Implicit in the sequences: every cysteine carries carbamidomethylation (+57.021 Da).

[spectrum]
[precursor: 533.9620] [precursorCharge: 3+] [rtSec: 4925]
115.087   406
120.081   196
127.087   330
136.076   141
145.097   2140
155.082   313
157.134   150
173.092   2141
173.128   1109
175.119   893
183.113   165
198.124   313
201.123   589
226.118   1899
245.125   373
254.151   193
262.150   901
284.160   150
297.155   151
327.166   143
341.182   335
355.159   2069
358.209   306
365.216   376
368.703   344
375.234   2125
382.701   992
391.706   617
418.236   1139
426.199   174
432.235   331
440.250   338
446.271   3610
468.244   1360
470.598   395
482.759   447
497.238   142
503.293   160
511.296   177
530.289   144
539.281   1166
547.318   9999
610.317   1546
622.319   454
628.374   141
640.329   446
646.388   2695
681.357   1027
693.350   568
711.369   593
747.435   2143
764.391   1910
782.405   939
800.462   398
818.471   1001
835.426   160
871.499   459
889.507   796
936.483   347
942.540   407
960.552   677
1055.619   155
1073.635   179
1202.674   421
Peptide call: ATPQEIAAATVTALSR
Conf.: firm
Could also be: -
Modifications: none; Molecular formula: C68H118N20O24; Theoretical neutral mass: 1598.8628 Da; Intensity explained: 85%; Backbone bonds with an ion: 13 of 15; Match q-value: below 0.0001; Protein match: Fructose-bisphosphate aldolase (100118253, A0A7M7Q3V4); Protein positions: 246-261
Peak identities:
145.097  a2
155.082  b2-H2O
173.092  b2
173.128  int(TV-CO)
175.119  y1
183.113  int(TV-H2O)
198.124  int(PQ-CO)
201.123  int(TV)
226.118  int(PQ)
245.125  y2-NH3
262.150  y2
327.166  int(TPQ)
355.159  int(PQE)
358.209  y3-NH3
365.216  y7-H2O^2
375.234  y3
446.271  y4
468.244  int(PQEI)
530.289  y5-NH3
539.281  int(PQEIA)
547.318  y5
610.317  int(PQEIAA)
622.319  b6-H2O
628.374  y6-H2O
640.329  b6
646.388  y6
693.350  b7-H2O
711.369  b7
747.435  y7
764.391  b8-H2O
782.405  b8
800.462  y8-H2O
818.471  y8
835.426  b9-H2O
871.499  y9-H2O
889.507  y9
936.483  b10-H2O
942.540  y10-H2O
960.552  y10
1055.619  y11-H2O
1073.635  y11
1202.674  y12

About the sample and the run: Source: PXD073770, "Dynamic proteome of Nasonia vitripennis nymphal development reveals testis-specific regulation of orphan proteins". Organism(s): Nasonia vitripennis. Protein digestion was performed with trypsin. For these measurements the instrument was Q Exactive HF.